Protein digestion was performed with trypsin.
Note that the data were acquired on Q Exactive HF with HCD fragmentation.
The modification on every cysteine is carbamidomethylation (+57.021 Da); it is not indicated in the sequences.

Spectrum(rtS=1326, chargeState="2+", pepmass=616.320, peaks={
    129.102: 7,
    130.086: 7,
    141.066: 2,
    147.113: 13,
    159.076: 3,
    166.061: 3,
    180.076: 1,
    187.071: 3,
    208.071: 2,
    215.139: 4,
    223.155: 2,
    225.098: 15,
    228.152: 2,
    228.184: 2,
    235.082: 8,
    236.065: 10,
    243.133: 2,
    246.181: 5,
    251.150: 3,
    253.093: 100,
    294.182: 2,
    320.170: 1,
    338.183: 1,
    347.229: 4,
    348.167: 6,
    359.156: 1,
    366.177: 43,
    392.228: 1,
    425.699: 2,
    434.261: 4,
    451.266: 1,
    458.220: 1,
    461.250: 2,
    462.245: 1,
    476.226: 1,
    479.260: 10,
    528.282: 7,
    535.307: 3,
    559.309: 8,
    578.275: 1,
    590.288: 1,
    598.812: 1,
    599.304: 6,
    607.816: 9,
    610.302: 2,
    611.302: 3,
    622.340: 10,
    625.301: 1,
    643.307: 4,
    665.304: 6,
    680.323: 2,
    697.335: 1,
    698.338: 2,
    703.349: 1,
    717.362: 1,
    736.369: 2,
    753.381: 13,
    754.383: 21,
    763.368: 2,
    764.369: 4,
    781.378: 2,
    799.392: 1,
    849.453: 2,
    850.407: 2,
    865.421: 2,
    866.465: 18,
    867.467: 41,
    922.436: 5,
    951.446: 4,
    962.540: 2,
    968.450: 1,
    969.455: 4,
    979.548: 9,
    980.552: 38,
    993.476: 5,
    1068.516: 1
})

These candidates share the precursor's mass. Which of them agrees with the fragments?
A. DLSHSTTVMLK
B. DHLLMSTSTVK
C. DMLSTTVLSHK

Answer: B
In terms of matched b and y ions, the counts are 1 for A, 14 for B and 1 for C.

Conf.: 99%
What each peak is: y1+ = 147.113 | y2+ = 246.181 | y3+ = 347.229 | y4+ = 434.261 | y5+ = 535.307 | y6+ = 622.340 | y7+ = 753.381 | y8+ = 866.465 | y9+ = 979.548 | b2+ = 253.093 | b3+ = 366.177 | b4+ = 479.260 | b5+ = 610.302 | b6+ = 697.335 | y1-H2O+ = 129.102 | y1-NH3+ = 130.086 | b2-H2O+ = 235.082 | b3-H2O+ = 348.167 | b4-H2O+ = 461.250 | b9-H2O+ = 968.450 | a2+ = 225.098 | a3+ = 338.183 | a4+ = 451.266 | internal HL-CO = 223.155 | internal HL = 251.150